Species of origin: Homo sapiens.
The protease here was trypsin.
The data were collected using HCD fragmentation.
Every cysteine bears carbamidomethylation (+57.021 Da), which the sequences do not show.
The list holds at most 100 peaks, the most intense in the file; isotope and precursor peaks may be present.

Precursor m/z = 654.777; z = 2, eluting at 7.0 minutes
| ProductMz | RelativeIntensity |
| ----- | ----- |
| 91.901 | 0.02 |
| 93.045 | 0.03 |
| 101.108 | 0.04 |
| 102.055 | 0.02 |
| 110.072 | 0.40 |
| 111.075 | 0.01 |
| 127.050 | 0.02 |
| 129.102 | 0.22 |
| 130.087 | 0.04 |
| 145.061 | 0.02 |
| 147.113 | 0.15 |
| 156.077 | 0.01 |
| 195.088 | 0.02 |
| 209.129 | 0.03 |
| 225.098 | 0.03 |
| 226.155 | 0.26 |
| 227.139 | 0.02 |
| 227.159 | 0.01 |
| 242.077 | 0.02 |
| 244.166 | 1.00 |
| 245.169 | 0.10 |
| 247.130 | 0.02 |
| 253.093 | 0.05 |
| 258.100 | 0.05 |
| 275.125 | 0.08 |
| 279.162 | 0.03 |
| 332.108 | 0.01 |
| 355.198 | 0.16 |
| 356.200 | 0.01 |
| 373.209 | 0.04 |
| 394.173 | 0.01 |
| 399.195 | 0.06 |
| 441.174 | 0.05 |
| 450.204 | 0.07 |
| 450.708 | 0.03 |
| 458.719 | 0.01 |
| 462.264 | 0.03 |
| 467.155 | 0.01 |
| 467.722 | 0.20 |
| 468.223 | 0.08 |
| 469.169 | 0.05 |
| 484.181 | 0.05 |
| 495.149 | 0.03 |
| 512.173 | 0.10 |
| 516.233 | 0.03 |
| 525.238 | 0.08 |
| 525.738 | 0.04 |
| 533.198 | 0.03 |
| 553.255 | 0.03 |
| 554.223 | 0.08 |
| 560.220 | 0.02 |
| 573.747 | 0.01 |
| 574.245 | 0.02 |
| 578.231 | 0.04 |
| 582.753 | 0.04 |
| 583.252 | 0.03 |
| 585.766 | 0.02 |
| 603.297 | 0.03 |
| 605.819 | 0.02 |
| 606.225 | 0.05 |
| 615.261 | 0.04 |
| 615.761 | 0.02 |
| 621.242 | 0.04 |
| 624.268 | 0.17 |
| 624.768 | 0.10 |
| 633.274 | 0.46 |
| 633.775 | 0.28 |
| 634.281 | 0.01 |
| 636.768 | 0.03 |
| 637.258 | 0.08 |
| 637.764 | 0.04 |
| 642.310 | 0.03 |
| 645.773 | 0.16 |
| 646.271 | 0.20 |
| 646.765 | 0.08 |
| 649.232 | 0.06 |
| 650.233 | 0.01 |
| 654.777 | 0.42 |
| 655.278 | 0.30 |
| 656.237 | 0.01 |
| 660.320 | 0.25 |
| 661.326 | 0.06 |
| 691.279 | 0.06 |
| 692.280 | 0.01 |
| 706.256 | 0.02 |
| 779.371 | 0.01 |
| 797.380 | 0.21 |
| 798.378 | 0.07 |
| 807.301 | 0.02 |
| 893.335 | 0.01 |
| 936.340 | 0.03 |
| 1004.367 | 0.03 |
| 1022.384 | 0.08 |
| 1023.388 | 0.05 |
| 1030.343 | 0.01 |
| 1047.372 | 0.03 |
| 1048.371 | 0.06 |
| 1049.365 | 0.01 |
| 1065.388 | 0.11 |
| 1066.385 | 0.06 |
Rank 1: [Carbamyl]-TDDHHGTEEPK, very high
Theoretical neutral mass: 1307.5378 Da
Matched intensity: 70%
Cleavages seen: 10 of 10
Protein match: Zinc finger protein 281 (ZNF281, Q9Y2X9)
Location: 203-213
Protein's organism: Homo sapiens
Observed mass: 1307.539 Da
Residues the ladder does not order: none
Peak labels: 147.113 [y1]; 244.166 [y2]; 373.209 [y3]; 603.297 [y5]; 660.320 [y6]; 797.380 [y7]; 399.195 [y7++]; 467.722 [y8++]; 525.238 [y9++]; 582.753 [y10++]; 145.061 [b1]; 512.173 [b4]; 649.232 [b5]; 706.256 [b6]; 807.301 [b7]; 936.340 [b8]; 1065.388 [b9]; 533.198 [b9++]; 129.102 [y1-H2O]; 130.087 [y1-NH3]; 226.155 [y2-H2O]; 227.139 [y2-NH3]; 355.198 [y3-H2O]; 642.310 [y6-H2O]; 779.371 [y7-H2O]; 458.719 [y8-H2O++]; 516.233 [y9-H2O++]; 573.747 [y10-H2O++]; 242.077 [b2-H2O]; 1047.372 [b9-H2O]; 484.181 [a4]; 621.242 [a5]; 645.773 [prec-H2O++]; 654.777 [prec++]; 195.088 [internal HG]; 225.098 [internal DH-CO]; 247.130 [internal HH-CO]; 253.093 [internal DH]; 275.125 [internal HH]; 101.108 [imm(K)]; 102.055 [imm(E)]; 110.072 [imm(H)]; 111.075 [imm(H) isotope]; 227.159 [y2-H2O isotope]; 245.169 [y2 isotope]; 356.200 [y3-H2O isotope]; 468.223 [y8++ isotope]; 525.738 [y9++ isotope]; 583.252 [y10++ isotope]; 646.271 [prec-H2O++ isotope]; 650.233 [b5 isotope]; 655.278 [prec++ isotope]; 661.326 [y6 isotope]; 798.378 [y7 isotope]; 1066.385 [b9 isotope]